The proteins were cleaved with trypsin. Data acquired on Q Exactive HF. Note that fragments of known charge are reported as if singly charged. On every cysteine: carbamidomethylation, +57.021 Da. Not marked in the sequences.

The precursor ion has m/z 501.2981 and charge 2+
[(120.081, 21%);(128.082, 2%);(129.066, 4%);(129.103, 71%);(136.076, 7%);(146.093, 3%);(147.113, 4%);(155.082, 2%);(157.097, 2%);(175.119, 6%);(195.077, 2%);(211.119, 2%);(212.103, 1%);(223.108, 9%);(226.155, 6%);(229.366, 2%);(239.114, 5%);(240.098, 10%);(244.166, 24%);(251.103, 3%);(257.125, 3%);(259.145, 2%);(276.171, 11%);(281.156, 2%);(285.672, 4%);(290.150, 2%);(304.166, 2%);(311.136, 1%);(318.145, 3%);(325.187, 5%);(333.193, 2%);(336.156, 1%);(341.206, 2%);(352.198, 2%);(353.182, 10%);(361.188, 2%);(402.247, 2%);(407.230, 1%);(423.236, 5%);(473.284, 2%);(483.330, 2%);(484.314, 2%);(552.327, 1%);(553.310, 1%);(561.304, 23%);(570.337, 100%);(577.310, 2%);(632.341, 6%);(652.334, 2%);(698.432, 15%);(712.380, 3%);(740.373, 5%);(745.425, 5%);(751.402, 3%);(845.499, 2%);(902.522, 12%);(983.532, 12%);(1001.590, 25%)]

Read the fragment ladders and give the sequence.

The precursor at m/z 501.2981, charge 2+, has a neutral mass of 1000.582 Da.

y series (read from the C-terminus; start 19.018, water plus a proton):
y1 175.119: +156.101 = R
y? 402.247: +227.128 = a gap that could be A + R, or L/I + N, or Q + V
y? 473.284: +71.037 = A
y? 570.337: +97.053 = P
y? 698.432: +128.095 = K
y? 845.499: +147.067 = F
y? 902.522: +57.023 = G
Whole peptide (MH+) minus the last y ion: 99.07 = V

b series, read from the N-terminus, beginning at a proton (1.007):
b? 157.097: +156.090 = a gap that could be R, or G + V
b? 304.166: +147.069 = F

The steps fix VGFKPA[227.128]R, where a mass stands for residues that they leave open.

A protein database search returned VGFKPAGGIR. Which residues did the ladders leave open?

- GGI: calculated 227.127, observed 227.128
The peptide's calculated mass is 1000.582 Da.

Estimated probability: 0.99
What each peak is:
* 570.34 = y6
* 129.10 = a2
* 1001.59 = prec
* 120.08 = imm(F)
* 698.43 = y7
* 902.52 = y9
* 276.17 = a3
* 175.12 = y1
* 226.16 = int. KP
* 129.07 = int. AG
* 285.67 = y6^2+
* 473.28 = y5
* 157.10 = b2
* 333.19 = int. GFK
* 402.25 = y4
* 304.17 = b3
* 341.21 = y7-NH3^2+
* 845.50 = y8
* 553.31 = y6-NH3